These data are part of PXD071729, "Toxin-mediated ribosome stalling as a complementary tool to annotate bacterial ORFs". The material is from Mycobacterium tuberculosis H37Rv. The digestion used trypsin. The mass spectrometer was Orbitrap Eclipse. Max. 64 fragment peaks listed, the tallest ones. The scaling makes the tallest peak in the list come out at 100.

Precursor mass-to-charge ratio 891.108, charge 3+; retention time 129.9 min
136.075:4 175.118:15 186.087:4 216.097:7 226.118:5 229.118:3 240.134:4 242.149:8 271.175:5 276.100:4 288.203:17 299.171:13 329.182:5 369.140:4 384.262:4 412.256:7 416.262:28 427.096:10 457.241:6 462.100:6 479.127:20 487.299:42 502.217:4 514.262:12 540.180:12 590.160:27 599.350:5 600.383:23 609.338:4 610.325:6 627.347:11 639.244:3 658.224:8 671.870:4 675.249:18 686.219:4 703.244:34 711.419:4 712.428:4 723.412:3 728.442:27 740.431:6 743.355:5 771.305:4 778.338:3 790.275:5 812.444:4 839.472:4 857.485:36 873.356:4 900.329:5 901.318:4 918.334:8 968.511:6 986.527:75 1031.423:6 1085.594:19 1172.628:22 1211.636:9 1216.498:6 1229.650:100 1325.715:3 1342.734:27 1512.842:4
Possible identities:
* YC[Trioxidation]M[Oxidation]QLSQIQGLIGSVEEQLAQLR, 0.90
Mods: trioxidation on C2 and oxidation on M3; Calculated monoisotopic mass: 2670.2993 Da; Matched intensity: 85%; Cleavages seen: 20 of 22; Protein match: Keratin, type I cytoskeletal 16 (KRT16, P08779); Protein positions: 368-390; Taxon: Homo sapiens; Observed mass: 2670.302 Da; Order not fixed by the main ion series: Y1-M3
Explained peaks:
136.075 4 imm(Y)
175.118 15 y1+
186.087 4 int(QG)
216.097 7 int(SQ)
226.118 5 none
229.118 3 int(VE)
240.134 4 none
242.149 8 int(QL)
271.175 5 y2-NH3+
276.100 4 int(M[Oxidation]Q)
288.203 17 y2+
299.171 13 int(IQG)
329.182 5 int(QLS)
369.140 4 none
384.262 4 none
412.256 7 int(IQGL)
416.262 28 y3+
427.096 10 int(C[Trioxidation]M[Oxidation]Q)
457.241 6 int(QLSQ)
462.100 6 b3+
479.127 20 none
487.299 42 y4+
502.217 4 none
514.262 12 none
540.180 12 int(C[Trioxidation]M[Oxidation]QL)
590.160 27 b4+
599.350 5 none
600.383 23 y5+
609.338 4 none
610.325 6 none
627.347 11 none
639.244 3 b5-CH4SO+
658.224 8 none
671.870 4 y12++
675.249 18 a5+
686.219 4 b5-NH3+
703.244 34 b5+
711.419 4 y6-NH3+
712.428 4 none
723.412 3 none
728.442 27 y6+
740.431 6 none
743.355 5 none
771.305 4 none
778.338 3 none
790.275 5 b6+
812.444 4 y15-NH3++
839.472 4 y7-H2O+
857.485 36 y7+
873.356 4 none
900.329 5 b7-H2O+
901.318 4 none
918.334 8 b7+
968.511 6 y8-H2O+
986.527 75 y8+
1031.423 6 b8+
1085.594 19 y9+
1172.628 22 y10+
1211.636 9 y11-H2O+
1216.498 6 b10+
1229.650 100 y11+
1325.715 3 y12-NH3+
1342.734 27 y12+
1512.842 4 y14+